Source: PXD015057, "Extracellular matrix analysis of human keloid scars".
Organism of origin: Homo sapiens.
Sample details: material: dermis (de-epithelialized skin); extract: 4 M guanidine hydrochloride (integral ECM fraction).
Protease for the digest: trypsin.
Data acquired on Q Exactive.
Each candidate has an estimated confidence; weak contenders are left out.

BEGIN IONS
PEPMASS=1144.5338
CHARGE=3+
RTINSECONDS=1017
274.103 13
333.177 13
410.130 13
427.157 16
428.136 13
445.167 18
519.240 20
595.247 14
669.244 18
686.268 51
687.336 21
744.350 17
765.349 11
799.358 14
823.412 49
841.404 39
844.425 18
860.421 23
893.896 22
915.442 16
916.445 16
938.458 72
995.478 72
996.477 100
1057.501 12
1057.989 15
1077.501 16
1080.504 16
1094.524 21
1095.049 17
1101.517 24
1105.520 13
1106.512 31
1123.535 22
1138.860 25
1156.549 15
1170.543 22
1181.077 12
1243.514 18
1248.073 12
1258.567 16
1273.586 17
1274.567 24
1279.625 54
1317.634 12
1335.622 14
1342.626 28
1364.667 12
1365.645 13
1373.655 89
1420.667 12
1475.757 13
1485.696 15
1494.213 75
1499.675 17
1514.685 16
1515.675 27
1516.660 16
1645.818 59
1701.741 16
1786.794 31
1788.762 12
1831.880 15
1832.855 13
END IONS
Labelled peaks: 333.177 [y3 +EGK] | 519.240 [y5 +GE] | 687.336 [y7 +PA] | 744.350 [y8 +G] | 841.404 [y9 +P] | 938.458 [y10 +P] | 995.478 [y11 +G] | 1123.535 [y12 +Q] | 1279.625 [y14 +GV] | 1475.757 [y16 +PV] | 1645.818 [y18 +P[Oxidation]G] | 823.412 [y18++] | 1831.880 [y20 +GE] | 916.445 [y20++] | 1095.049 [y24++] | 1181.077 [y26++ +GD] | 1373.655 [y30++] | 1494.213 [y33++ +P[Oxidation]GA] | 445.167 [b5] | 686.268 [b8 +P[Oxidation]GA] | 1243.514 [b14] | 1786.794 [b20] | 893.896 [b20++] | 1485.696 [b34++] | 1106.512 [y12-NH3] | 1364.667 [y30-H2O++] | 427.157 [b5-H2O] | 669.244 [b8-NH3] | 1335.622 [b30-H2O++] | 1138.860 [precursor-NH3+++] | 274.103 [internal SGE]
Candidate peptides:
- GNSGEP[Oxidation]GAP[Oxidation]GSKGDTGAKGEP[Oxidation]GPVGVQGPPGPAGEEGK [unlikely, 35%]
- none of these [likely, 65%]
Observed mass: 3430.580 Da